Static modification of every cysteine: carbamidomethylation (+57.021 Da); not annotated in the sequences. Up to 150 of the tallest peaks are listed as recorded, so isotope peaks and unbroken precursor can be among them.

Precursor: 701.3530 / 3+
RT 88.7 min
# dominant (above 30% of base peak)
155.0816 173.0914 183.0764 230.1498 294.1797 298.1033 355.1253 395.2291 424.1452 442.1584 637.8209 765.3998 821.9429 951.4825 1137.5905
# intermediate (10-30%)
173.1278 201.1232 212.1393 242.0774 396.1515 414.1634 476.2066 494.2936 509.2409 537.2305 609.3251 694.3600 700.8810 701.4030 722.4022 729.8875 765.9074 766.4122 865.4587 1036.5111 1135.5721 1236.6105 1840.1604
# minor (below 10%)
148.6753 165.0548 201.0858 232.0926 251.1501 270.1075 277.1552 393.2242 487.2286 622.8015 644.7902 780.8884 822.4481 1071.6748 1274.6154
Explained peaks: y2 +KF (294.1797); y3 +T (395.2291); y4 +V (494.2936); y5 +D (609.3251); y6 +L (722.4022); y8 +ND (951.4825); y10 +SV (1137.5905); y11 +H (1274.6154); y11++ (637.8209); y12++ +L (694.3600); y13++ +A (729.8875); y14++ +A (765.3998); y15++ +I (821.9429); y16++ +S (865.4587); b2 +EA (201.0858); y2-NH3 (277.1552); b2-H2O (183.0764); b3-H2O (298.1033); b4-H2O (355.1253); b5-H2O (442.1584); a2 (173.0914); internal SI-CO (173.1278); internal SI (201.1232); internal TK-H2O (212.1393); internal TK (230.1498); internal LH (251.1501); internal AALH (393.2242); y14++ isotope (765.9074); y14++ 2nd isotope (766.4122); y15++ isotope (822.4481)
Sequence: EADGSIAALHSVNDLDVTKF
Confidence in the match: confident
Calculated monoisotopic mass: 2101.0328 Da
Error: +2.1 ppm
Explained intensity: 67%
Cleavages seen: 14 of 19
Protein: Flagellin (hag, P02968)
Location: 183-202
Precursor neutral mass: 2101.037 Da
Specificity: one end was not made by the enzyme
Order not shown by the fragments: E1-A2, D3-G4, S11-V12, N13-D14, K19-F20

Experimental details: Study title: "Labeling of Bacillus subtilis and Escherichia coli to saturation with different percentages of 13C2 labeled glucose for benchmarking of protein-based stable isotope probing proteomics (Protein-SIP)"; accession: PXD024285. Species listed for the study: Escherichia coli and Bacillus subtilis subsp. subtilis 6051-HGW. Recorded for this sample: strain: ATCC 6051; material: cells; medium: Bacillus minimal medium with glucose; treatment: glucose-2-13C labeling; dose: 0% 13C2 glucose (natural abundance). Proteins were cut into peptides with trypsin. MS2 spectra: HCD, acquired on Q Exactive Plus.